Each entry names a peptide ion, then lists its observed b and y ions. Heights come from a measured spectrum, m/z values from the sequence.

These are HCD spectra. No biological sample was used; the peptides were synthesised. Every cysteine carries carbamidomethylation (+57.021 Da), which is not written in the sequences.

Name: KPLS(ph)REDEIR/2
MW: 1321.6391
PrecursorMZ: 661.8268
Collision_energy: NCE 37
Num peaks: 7
175.119 58 y1
226.155 7 b2
288.203 100 y2
417.246 37 y3
532.273 8 y4
661.315 15 y5
662.339 16 b5

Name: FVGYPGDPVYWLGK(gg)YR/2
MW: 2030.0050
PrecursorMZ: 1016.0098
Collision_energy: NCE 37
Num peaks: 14
175.119 9 y1
247.144 38 b2
304.166 39 b3
338.182 4 y2
580.320 3 y3
637.342 22 y4
750.426 20 y5
936.505 30 y6
1099.568 33 y7
1198.637 7 y8
1295.690 100 y9
1410.716 4 y10
1467.738 5 y11
1564.791 31 y12

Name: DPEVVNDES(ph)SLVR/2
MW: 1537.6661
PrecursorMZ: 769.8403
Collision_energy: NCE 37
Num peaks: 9
175.119 33 y1
213.087 36 b2
274.187 7 y2
342.130 100 b3
387.271 10 y3
441.198 23 b4
540.266 7 b5
1098.483 7 y9
1197.551 6 y10

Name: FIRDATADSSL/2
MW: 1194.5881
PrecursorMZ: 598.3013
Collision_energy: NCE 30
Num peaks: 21
132.102 46 y1
219.134 88 y2
261.160 6 b2
306.166 10 y3
352.690 6 b6++
388.208 5 b7++
417.261 7 b3
421.193 3 y4
445.722 36 b8++
489.238 17 b9++
492.230 3 y5
532.288 6 b4
532.754 2 b10++
593.278 1 y6
603.325 15 b5
704.373 32 b6
775.410 42 b7
890.437 100 b8
935.443 9 y9
977.469 58 b9
1064.501 38 b10

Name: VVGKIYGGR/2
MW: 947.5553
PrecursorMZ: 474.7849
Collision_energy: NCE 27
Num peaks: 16
175.119 6 y1
199.144 24 b2
256.166 3 b3
289.162 7 y3
347.206 8 y6++
375.716 74 y7++
384.261 7 b4
425.251 49 y8++
452.225 42 y4
497.345 11 b5
565.309 62 y5
660.408 1 b6
693.404 5 y6
717.429 3 b7
750.426 100 y7
849.494 5 y8

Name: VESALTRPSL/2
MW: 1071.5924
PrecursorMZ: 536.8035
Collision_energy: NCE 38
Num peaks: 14
132.102 11 y1
219.134 3 y2
229.118 33 b2
316.150 5 b3
316.187 18 y3
387.187 6 b4
472.288 8 y4
500.271 4 b5
573.336 44 y5
686.420 35 y6
757.457 23 y7
844.489 100 y8
854.473 2 b8
973.531 24 y9

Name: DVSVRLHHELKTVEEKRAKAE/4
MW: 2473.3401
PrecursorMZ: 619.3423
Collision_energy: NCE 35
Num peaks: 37
148.060 100 y1
215.103 15 b2
219.098 17 y2
302.135 7 b3
347.193 2 y3
351.716 34 y6++
416.238 12 y7++
472.757 20 b8++
480.759 5 y8++
530.293 10 y9++
537.278 41 b9++
548.634 2 b14+++
556.641 51 y14+++
557.304 29 b5
574.331 10 y5
580.817 20 y10++
593.820 15 b10++
602.327 7 y15+++
634.346 5 b16+++
644.865 24 y11++
657.867 7 b11++
670.388 15 b6
686.380 7 b17+++
701.407 27 y12++
702.426 22 y6
708.391 7 b12++
752.757 10 b19+++
754.089 44 y19+++
765.928 20 y13++
776.436 10 b20+++
807.447 56 b7
822.447 7 b14++
831.468 12 y7
834.457 7 y14++
960.511 15 y8
1059.579 10 y9
1160.627 12 y10

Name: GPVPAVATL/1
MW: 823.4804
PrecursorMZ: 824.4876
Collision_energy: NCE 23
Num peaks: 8
254.150 2 b3
351.203 1 b4
422.240 11 b5
521.308 39 b6
571.345 100 y6
592.345 36 b7
670.413 2 y7
693.393 20 b8

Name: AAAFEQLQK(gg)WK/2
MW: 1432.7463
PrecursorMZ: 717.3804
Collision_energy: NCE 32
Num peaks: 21
143.081 72 b2
147.113 29 y1
214.119 90 b3
333.192 76 y2
361.187 16 b4
490.230 11 b5
537.291 4 y7++
575.330 70 y3
610.825 13 y8++
618.288 9 b6
646.343 9 y9++
681.862 3 y10++
703.389 65 y4
731.372 9 b7
816.473 84 y5
859.431 5 b8
944.531 78 y6
1073.574 100 y7
1101.569 6 b9
1220.642 46 y8
1291.679 18 y9

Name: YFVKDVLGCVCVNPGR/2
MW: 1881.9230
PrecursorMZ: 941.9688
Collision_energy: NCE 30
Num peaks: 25
175.119 3 y1
311.139 49 b2
329.193 29 y3
410.207 6 b3
443.236 15 y4
538.302 2 b4
542.305 3 y5
653.329 26 b5
702.335 15 y6
737.369 42 y13++
752.398 31 b6
786.903 30 y14++
801.404 14 y7
860.437 10 y15++
865.482 23 b7
961.434 19 y8
1018.456 100 y9
1082.534 4 b9
1131.540 79 y10
1181.602 4 b10
1230.608 30 y11
1345.635 54 y12
1473.730 15 y13
1554.744 4 b13
1572.798 4 y14

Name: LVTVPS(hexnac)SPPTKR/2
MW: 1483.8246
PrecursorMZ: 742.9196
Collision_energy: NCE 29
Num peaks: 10
213.160 31 b2
314.207 49 b3
413.276 12 b4
536.785 4 y8++
586.320 5 y9++
598.367 12 y5
636.843 4 y10++
1072.563 100 y8
1171.632 4 y9
1272.679 6 y10